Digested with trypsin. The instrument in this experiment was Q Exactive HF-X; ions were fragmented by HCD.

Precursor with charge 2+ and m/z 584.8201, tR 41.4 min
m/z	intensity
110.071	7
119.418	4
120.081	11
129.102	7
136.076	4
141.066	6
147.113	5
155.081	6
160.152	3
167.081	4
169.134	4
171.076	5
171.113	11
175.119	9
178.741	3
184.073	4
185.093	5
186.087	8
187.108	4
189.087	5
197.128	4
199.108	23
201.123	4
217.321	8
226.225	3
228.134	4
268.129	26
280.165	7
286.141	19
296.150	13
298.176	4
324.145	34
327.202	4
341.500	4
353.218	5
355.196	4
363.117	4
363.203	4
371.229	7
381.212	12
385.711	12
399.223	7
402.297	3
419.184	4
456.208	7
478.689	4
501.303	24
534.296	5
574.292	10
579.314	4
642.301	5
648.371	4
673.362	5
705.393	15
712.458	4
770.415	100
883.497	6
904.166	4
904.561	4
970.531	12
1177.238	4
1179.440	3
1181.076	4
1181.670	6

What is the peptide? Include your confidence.
TPSLPVSQPSR
Certainty: very strong, 99%
Other candidates: none found

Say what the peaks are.
167.081 is int PS-H2O | 169.134 is int PV-CO | 171.113 is a2 | 175.119 is y1 | 185.093 is int PS | 187.108 is int VS | 197.128 is int PV | 199.108 is b2 | 201.123 is int SL | 268.129 is b3-H2O | 280.165 is int PSL-H2O | 286.141 is b3 | 298.176 is int PSL | 371.229 is a4 | 381.212 is b4-H2O | 385.711 is y7++ | 399.223 is b4 | 534.296 is y10++ | 574.292 is y5 | 673.362 is y6 | 770.415 is y7 | 883.497 is y8 | 970.531 is y9

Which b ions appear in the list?
b2, b3 and b4.

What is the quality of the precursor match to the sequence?
The error is +0.7 ppm, given a calculated m/z of 584.8197.

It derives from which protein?
Uncharacterized protein (A0A0F7SFC8), residues 51 to 61.